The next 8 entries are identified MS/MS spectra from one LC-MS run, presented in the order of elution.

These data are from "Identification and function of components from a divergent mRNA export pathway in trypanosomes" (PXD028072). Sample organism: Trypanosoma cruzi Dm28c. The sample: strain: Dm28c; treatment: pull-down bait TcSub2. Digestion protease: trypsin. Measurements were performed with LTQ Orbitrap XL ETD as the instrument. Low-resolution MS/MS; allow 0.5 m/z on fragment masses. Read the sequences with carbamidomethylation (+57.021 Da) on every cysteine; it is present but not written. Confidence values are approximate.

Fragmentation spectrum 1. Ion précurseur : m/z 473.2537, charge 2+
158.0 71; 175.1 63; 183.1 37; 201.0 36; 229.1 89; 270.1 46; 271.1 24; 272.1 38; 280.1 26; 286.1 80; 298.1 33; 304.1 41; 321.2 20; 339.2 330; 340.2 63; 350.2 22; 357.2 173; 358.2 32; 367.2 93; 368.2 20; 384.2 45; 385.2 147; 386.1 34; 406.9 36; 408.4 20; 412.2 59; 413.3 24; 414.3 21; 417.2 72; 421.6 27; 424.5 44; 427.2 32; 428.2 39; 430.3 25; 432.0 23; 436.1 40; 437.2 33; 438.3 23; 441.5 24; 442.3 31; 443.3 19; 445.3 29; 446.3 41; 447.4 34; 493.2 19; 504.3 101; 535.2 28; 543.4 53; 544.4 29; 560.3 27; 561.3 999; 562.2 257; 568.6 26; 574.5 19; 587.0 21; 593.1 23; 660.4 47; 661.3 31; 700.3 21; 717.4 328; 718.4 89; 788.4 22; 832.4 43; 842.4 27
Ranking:
1. LDGVGSIER (firm)
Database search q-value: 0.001
Identified fragments:
158.0 71 <?>; 175.1 63 <y(1)>; 183.1 37 <?>; 201.0 36 <a(2)>; 229.1 89 <b(2)>; 270.1 46 <?>; 271.1 24 <?>; 272.1 38 <?>; 280.1 26 <?>; 286.1 80 <b(3)>; 298.1 33 <?>; 304.1 41 <y(2)>; 321.2 20 <?>; 339.2 330 <?>; 340.2 63 <?>; 350.2 22 <?>; 357.2 173 <a(4)>; 358.2 32 <?>; 367.2 93 <b(4)-H2O>; 368.2 20 <b(4)-H2O isotope>; 384.2 45 <?>; 385.2 147 <b(4)>; 386.1 34 <b(4) isotope>; 406.9 36 <?>; 408.4 20 <?>; 412.2 59 <?>; 413.3 24 <?>; 414.3 21 <?>; 417.2 72 <y(3)>; 421.6 27 <?>; 424.5 44 <?>; 427.2 32 <?>; 428.2 39 <?>; 430.3 25 <?>; 432.0 23 <?>; 436.1 40 <?>; 437.2 33 <?>; 438.3 23 <?>; 441.5 24 <?>; 442.3 31 <b(5)>; 443.3 19 <?>; 445.3 29 <?>; 446.3 41 <?>; 447.4 34 <?>; 493.2 19 <?>; 504.3 101 <y(4)>; 535.2 28 <?>; 543.4 53 <?>; 544.4 29 <?>; 560.3 27 <?>; 561.3 999 <y(5)>; 562.2 257 <y(5) isotope>; 568.6 26 <?>; 574.5 19 <?>; 587.0 21 <?>; 593.1 23 <?>; 660.4 47 <y(6)>; 661.3 31 <?>; 700.3 21 <y(7)-NH3>; 717.4 328 <y(7)>; 718.4 89 <y(7) isotope>; 788.4 22 <?>; 832.4 43 <y(8)>; 842.4 27 <?>

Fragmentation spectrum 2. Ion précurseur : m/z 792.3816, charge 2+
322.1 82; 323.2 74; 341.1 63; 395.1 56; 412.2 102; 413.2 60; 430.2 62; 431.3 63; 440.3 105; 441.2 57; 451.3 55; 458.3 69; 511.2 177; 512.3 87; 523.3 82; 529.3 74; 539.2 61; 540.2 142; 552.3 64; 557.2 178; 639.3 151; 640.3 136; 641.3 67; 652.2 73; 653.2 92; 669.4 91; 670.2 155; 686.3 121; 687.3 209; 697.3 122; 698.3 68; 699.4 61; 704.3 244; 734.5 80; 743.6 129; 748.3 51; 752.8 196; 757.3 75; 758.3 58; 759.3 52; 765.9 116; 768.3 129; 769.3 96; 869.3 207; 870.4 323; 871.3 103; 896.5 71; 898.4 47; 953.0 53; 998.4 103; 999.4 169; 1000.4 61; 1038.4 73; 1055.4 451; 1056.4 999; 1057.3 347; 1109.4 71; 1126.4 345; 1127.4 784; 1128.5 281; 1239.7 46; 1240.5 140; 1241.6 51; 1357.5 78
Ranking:
1. VSGTIAGETESTEFR (firm)
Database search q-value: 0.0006
Identified fragments:
322.1 82 <y(2)>; 323.2 74 <?>; 341.1 63 <?>; 395.1 56 <?>; 412.2 102 <?>; 413.2 60 <?>; 430.2 62 <a(5)>; 431.3 63 <?>; 440.3 105 <b(5)-H2O>; 441.2 57 <?>; 451.3 55 <y(3)>; 458.3 69 <b(5)>; 511.2 177 <b(6)-H2O>; 512.3 87 <?>; 523.3 82 <?>; 529.3 74 <b(6)>; 539.2 61 <?>; 540.2 142 <?>; 552.3 64 <y(4)>; 557.2 178 <?>; 639.3 151 <y(5)>; 640.3 136 <?>; 641.3 67 <?>; 652.2 73 <?>; 653.2 92 <?>; 669.4 91 <?>; 670.2 155 <?>; 686.3 121 <?>; 687.3 209 <?>; 697.3 122 <b(8)-H2O>; 698.3 68 <?>; 699.4 61 <?>; 704.3 244 <?>; 734.5 80 <?>; 743.6 129 <?>; 748.3 51 <?>; 752.8 196 <?>; 757.3 75 <?>; 758.3 58 <?>; 759.3 52 <?>; 765.9 116 <?>; 768.3 129 <y(6)>; 769.3 96 <?>; 869.3 207 <y(7)>; 870.4 323 <?>; 871.3 103 <?>; 896.5 71 <?>; 898.4 47 <?>; 953.0 53 <?>; 998.4 103 <y(8)>; 999.4 169 <?>; 1000.4 61 <?>; 1038.4 73 <y(9)-NH3>; 1055.4 451 <y(9)>; 1056.4 999 <?>; 1057.3 347 <?>; 1109.4 71 <y(10)-NH3>; 1126.4 345 <y(10)>; 1127.4 784 <?>; 1128.5 281 <?>; 1239.7 46 <y(11)>; 1240.5 140 <?>; 1241.6 51 <?>; 1357.5 78 <?>

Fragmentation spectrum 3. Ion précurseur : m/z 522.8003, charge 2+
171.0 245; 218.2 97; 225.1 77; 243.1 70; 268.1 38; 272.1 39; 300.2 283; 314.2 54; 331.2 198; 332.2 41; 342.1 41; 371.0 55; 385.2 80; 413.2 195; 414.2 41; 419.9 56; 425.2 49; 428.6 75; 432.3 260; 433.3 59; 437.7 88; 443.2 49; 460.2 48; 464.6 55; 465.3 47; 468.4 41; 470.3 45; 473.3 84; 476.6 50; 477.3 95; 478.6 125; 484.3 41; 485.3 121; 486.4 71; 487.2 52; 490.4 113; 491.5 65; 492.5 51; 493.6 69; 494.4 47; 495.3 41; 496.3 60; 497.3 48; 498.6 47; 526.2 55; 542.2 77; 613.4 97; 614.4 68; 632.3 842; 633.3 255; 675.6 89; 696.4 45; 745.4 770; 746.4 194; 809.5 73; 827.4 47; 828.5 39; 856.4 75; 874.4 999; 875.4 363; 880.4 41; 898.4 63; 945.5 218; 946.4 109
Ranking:
1. VAELEATLAK (firm)
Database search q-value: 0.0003
Identified fragments:
171.0 245 <b(2)>; 218.2 97 <y(2)>; 225.1 77 <?>; 243.1 70 <?>; 268.1 38 <?>; 272.1 39 <a(3)>; 300.2 283 <b(3)>; 314.2 54 <y(3)-NH3>; 331.2 198 <y(3)>; 332.2 41 <?>; 342.1 41 <?>; 371.0 55 <?>; 385.2 80 <a(4)>; 413.2 195 <b(4)>; 414.2 41 <?>; 419.9 56 <?>; 425.2 49 <?>; 428.6 75 <?>; 432.3 260 <y(4)>; 433.3 59 <y(4) isotope>; 437.7 88 <y(8)^2>; 443.2 49 <?>; 460.2 48 <?>; 464.6 55 <?>; 465.3 47 <?>; 468.4 41 <?>; 470.3 45 <?>; 473.3 84 <y(9)^2>; 476.6 50 <?>; 477.3 95 <?>; 478.6 125 <?>; 484.3 41 <?>; 485.3 121 <y(5)-H2O>; 486.4 71 <?>; 487.2 52 <?>; 490.4 113 <?>; 491.5 65 <?>; 492.5 51 <?>; 493.6 69 <?>; 494.4 47 <?>; 495.3 41 <?>; 496.3 60 <?>; 497.3 48 <?>; 498.6 47 <?>; 526.2 55 <?>; 542.2 77 <b(5)>; 613.4 97 <b(6)>; 614.4 68 <?>; 632.3 842 <y(6)>; 633.3 255 <y(6) isotope>; 675.6 89 <?>; 696.4 45 <?>; 745.4 770 <y(7)>; 746.4 194 <y(7) isotope>; 809.5 73 <b(8)-H2O>; 827.4 47 <b(8)>; 828.5 39 <?>; 856.4 75 <y(8)-H2O>; 874.4 999 <y(8)>; 875.4 363 <y(8) isotope>; 880.4 41 <b(9)-H2O>; 898.4 63 <b(9)>; 945.5 218 <y(9)>; 946.4 109 <y(9) isotope>

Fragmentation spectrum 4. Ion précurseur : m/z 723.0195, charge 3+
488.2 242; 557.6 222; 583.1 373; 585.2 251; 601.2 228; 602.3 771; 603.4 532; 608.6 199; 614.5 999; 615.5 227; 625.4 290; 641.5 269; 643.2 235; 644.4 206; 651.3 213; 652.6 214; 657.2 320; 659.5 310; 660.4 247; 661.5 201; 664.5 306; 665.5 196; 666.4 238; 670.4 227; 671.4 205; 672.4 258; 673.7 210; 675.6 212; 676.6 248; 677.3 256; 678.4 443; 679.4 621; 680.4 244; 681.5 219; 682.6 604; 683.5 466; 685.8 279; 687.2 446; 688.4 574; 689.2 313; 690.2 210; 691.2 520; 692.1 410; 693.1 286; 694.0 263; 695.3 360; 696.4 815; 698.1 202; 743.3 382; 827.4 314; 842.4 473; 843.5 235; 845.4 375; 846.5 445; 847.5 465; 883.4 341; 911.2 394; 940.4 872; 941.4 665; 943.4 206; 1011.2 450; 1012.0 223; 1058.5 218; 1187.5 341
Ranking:
1. RGETEAVVSANIGGM[+15.9949]GFQAEK (firm)
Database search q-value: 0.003
Identified fragments:
488.2 242 <?>; 557.6 222 <b(11)^2>; 583.1 373 <?>; 585.2 251 <?>; 601.2 228 <?>; 602.3 771 <?>; 603.4 532 <?>; 608.6 199 <?>; 614.5 999 <b(12)^2>; 615.5 227 <?>; 625.4 290 <?>; 641.5 269 <?>; 643.2 235 <?>; 644.4 206 <?>; 651.3 213 <?>; 652.6 214 <?>; 657.2 320 <?>; 659.5 310 <?>; 660.4 247 <?>; 661.5 201 <?>; 664.5 306 <?>; 665.5 196 <?>; 666.4 238 <?>; 670.4 227 <?>; 671.4 205 <?>; 672.4 258 <?>; 673.7 210 <?>; 675.6 212 <?>; 676.6 248 <?>; 677.3 256 <?>; 678.4 443 <?>; 679.4 621 <y(6)>; 680.4 244 <y(6) isotope>; 681.5 219 <?>; 682.6 604 <?>; 683.5 466 <?>; 685.8 279 <?>; 687.2 446 <?>; 688.4 574 <?>; 689.2 313 <?>; 690.2 210 <?>; 691.2 520 <?>; 692.1 410 <?>; 693.1 286 <?>; 694.0 263 <?>; 695.3 360 <?>; 696.4 815 <?>; 698.1 202 <?>; 743.3 382 <?>; 827.4 314 <?>; 842.4 473 <b(8)>; 843.5 235 <b(8) isotope>; 845.4 375 <?>; 846.5 445 <?>; 847.5 465 <?>; 883.4 341 <y(8)>; 911.2 394 <b(18)^2>; 940.4 872 <y(9)>; 941.4 665 <y(9) isotope>; 943.4 206 <?>; 1011.2 450 <b(20)^2>; 1012.0 223 <?>; 1058.5 218 <?>; 1187.5 341 <?>

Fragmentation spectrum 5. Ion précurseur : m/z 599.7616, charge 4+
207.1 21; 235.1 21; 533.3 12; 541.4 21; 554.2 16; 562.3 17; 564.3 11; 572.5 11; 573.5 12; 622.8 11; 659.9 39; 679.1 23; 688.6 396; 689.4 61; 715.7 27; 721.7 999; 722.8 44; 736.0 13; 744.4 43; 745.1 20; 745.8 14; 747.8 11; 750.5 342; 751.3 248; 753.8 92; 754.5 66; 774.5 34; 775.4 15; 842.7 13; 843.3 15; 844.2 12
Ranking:
1. FSVSCMHGDMPQAERDEIMR (good)
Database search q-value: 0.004
Identified fragments:
207.1 21 <a(2)>; 235.1 21 <b(2)>; 533.3 12 <?>; 541.4 21 <?>; 554.2 16 <?>; 562.3 17 <?>; 564.3 11 <?>; 572.5 11 <?>; 573.5 12 <?>; 622.8 11 <?>; 659.9 39 <?>; 679.1 23 <?>; 688.6 396 <y(11)^2 or y(17)^3>; 689.4 61 <?>; 715.7 27 <?>; 721.7 999 <y(18)^3>; 722.8 44 <?>; 736.0 13 <?>; 744.4 43 <?>; 745.1 20 <?>; 745.8 14 <?>; 747.8 11 <?>; 750.5 342 <y(19)^3>; 751.3 248 <?>; 753.8 92 <?>; 754.5 66 <?>; 774.5 34 <y(13)^2>; 775.4 15 <?>; 842.7 13 <?>; 843.3 15 <?>; 844.2 12 <?>

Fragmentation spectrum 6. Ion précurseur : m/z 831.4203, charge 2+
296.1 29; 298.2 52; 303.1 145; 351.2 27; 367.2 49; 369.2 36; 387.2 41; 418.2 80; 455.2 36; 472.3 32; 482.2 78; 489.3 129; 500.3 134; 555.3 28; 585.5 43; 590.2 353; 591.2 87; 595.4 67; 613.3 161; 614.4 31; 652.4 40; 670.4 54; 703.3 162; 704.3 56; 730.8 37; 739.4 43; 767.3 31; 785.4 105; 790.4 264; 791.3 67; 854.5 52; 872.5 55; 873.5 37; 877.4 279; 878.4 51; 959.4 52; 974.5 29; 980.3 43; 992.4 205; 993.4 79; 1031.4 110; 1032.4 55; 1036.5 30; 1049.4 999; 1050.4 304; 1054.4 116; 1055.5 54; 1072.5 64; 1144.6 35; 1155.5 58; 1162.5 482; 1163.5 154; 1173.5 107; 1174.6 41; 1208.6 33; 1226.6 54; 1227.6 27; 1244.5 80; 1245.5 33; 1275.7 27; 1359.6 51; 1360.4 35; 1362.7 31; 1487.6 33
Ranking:
1. ALDSLLGDSSLTADQR (firm)
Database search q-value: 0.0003
Identified fragments:
296.1 29 <?>; 298.2 52 <?>; 303.1 145 <y(2)>; 351.2 27 <?>; 367.2 49 <?>; 369.2 36 <b(4)-H2O>; 387.2 41 <b(4)>; 418.2 80 <y(3)>; 455.2 36 <?>; 472.3 32 <?>; 482.2 78 <b(5)-H2O>; 489.3 129 <y(4)>; 500.3 134 <b(5)>; 555.3 28 <?>; 585.5 43 <a(6)>; 590.2 353 <y(5)>; 591.2 87 <y(5) isotope>; 595.4 67 <b(6)-H2O>; 613.3 161 <b(6)>; 614.4 31 <b(6) isotope>; 652.4 40 <b(7)-H2O>; 670.4 54 <b(7)>; 703.3 162 <y(6)>; 704.3 56 <y(6) isotope>; 730.8 37 <?>; 739.4 43 <y(14)^2>; 767.3 31 <b(8)-H2O>; 785.4 105 <b(8)>; 790.4 264 <y(7)>; 791.3 67 <y(7) isotope>; 854.5 52 <b(9)-H2O>; 872.5 55 <b(9)>; 873.5 37 <b(9) isotope>; 877.4 279 <y(8)>; 878.4 51 <y(8) isotope>; 959.4 52 <b(10)>; 974.5 29 <y(9)-H2O>; 980.3 43 <?>; 992.4 205 <y(9)>; 993.4 79 <y(9) isotope>; 1031.4 110 <y(10)-H2O>; 1032.4 55 <?>; 1036.5 30 <?>; 1049.4 999 <y(10)>; 1050.4 304 <y(10) isotope>; 1054.4 116 <b(11)-H2O>; 1055.5 54 <b(11)-H2O isotope>; 1072.5 64 <b(11)>; 1144.6 35 <y(11)-H2O>; 1155.5 58 <b(12)-H2O>; 1162.5 482 <y(11)>; 1163.5 154 <y(11) isotope>; 1173.5 107 <b(12)>; 1174.6 41 <b(12) isotope>; 1208.6 33 <?>; 1226.6 54 <b(13)-H2O>; 1227.6 27 <b(13)-H2O isotope>; 1244.5 80 <b(13)>; 1245.5 33 <b(13) isotope>; 1275.7 27 <y(12)>; 1359.6 51 <b(14)>; 1360.4 35 <b(14) isotope>; 1362.7 31 <y(13)>; 1487.6 33 <b(15)>

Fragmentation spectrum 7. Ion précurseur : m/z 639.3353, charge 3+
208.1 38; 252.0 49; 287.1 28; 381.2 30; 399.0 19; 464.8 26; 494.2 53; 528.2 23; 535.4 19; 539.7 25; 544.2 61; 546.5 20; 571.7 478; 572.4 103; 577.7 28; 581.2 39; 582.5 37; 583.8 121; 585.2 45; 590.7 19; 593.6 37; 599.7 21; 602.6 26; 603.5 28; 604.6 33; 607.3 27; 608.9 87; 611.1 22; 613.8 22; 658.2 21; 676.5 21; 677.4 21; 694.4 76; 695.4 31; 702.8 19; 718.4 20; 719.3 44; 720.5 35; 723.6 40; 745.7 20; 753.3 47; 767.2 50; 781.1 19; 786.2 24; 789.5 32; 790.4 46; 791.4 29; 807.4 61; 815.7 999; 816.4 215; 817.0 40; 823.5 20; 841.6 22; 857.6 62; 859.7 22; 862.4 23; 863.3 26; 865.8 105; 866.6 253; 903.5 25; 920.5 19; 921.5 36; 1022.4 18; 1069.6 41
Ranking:
1. GQTPSGAIEFSFISLPHK (firm)
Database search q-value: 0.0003
Identified fragments:
208.1 38 <?>; 252.0 49 <?>; 287.1 28 <b(3)>; 381.2 30 <y(3)>; 399.0 19 <?>; 464.8 26 <?>; 494.2 53 <y(4)>; 528.2 23 <b(6)>; 535.4 19 <?>; 539.7 25 <?>; 544.2 61 <?>; 546.5 20 <?>; 571.7 478 <y(16)-H2O^3>; 572.4 103 <?>; 577.7 28 <?>; 581.2 39 <?>; 582.5 37 <?>; 583.8 121 <?>; 585.2 45 <?>; 590.7 19 <?>; 593.6 37 <?>; 599.7 21 <?>; 602.6 26 <?>; 603.5 28 <?>; 604.6 33 <?>; 607.3 27 <?>; 608.9 87 <?>; 611.1 22 <?>; 613.8 22 <?>; 658.2 21 <?>; 676.5 21 <?>; 677.4 21 <y(6)-NH3>; 694.4 76 <y(6)>; 695.4 31 <?>; 702.8 19 <?>; 718.4 20 <?>; 719.3 44 <?>; 720.5 35 <?>; 723.6 40 <?>; 745.7 20 <?>; 753.3 47 <?>; 767.2 50 <?>; 781.1 19 <?>; 786.2 24 <?>; 789.5 32 <?>; 790.4 46 <?>; 791.4 29 <?>; 807.4 61 <?>; 815.7 999 <y(15)^2>; 816.4 215 <?>; 817.0 40 <?>; 823.5 20 <?>; 841.6 22 <?>; 857.6 62 <?>; 859.7 22 <?>; 862.4 23 <?>; 863.3 26 <?>; 865.8 105 <y(16)^2>; 866.6 253 <?>; 903.5 25 <?>; 920.5 19 <?>; 921.5 36 <?>; 1022.4 18 <?>; 1069.6 41 <?>

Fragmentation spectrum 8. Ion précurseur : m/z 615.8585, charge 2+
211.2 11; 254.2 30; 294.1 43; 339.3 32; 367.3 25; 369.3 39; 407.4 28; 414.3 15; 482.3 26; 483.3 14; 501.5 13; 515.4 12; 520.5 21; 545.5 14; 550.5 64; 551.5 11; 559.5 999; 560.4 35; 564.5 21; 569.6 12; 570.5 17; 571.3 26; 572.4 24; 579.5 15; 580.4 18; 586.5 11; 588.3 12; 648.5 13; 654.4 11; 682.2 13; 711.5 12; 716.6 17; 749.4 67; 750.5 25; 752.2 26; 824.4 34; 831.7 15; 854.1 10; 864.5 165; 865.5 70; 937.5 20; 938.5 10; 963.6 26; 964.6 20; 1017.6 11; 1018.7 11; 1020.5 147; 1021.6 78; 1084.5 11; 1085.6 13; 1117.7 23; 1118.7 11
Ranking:
1. LPGVDTQLLFK (firm)
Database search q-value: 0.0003
Identified fragments:
211.2 11 <?>; 254.2 30 <?>; 294.1 43 <y(2)>; 339.3 32 <a(4)>; 367.3 25 <b(4)>; 369.3 39 <?>; 407.4 28 <y(3)>; 414.3 15 <?>; 482.3 26 <b(5)>; 483.3 14 <?>; 501.5 13 <?>; 515.4 12 <?>; 520.5 21 <y(4)>; 545.5 14 <?>; 550.5 64 <y(10)-H2O^2>; 551.5 11 <?>; 559.5 999 <y(10)^2>; 560.4 35 <?>; 564.5 21 <?>; 569.6 12 <?>; 570.5 17 <?>; 571.3 26 <?>; 572.4 24 <?>; 579.5 15 <?>; 580.4 18 <?>; 586.5 11 <?>; 588.3 12 <?>; 648.5 13 <?>; 654.4 11 <?>; 682.2 13 <?>; 711.5 12 <b(7)>; 716.6 17 <?>; 749.4 67 <y(6)>; 750.5 25 <y(6) isotope>; 752.2 26 <?>; 824.4 34 <b(8)>; 831.7 15 <?>; 854.1 10 <?>; 864.5 165 <y(7)>; 865.5 70 <y(7) isotope>; 937.5 20 <?>; 938.5 10 <?>; 963.6 26 <y(8)>; 964.6 20 <y(8) isotope>; 1017.6 11 <?>; 1018.7 11 <?>; 1020.5 147 <y(9)>; 1021.6 78 <y(9) isotope>; 1084.5 11 <?>; 1085.6 13 <?>; 1117.7 23 <y(10)>; 1118.7 11 <y(10) isotope>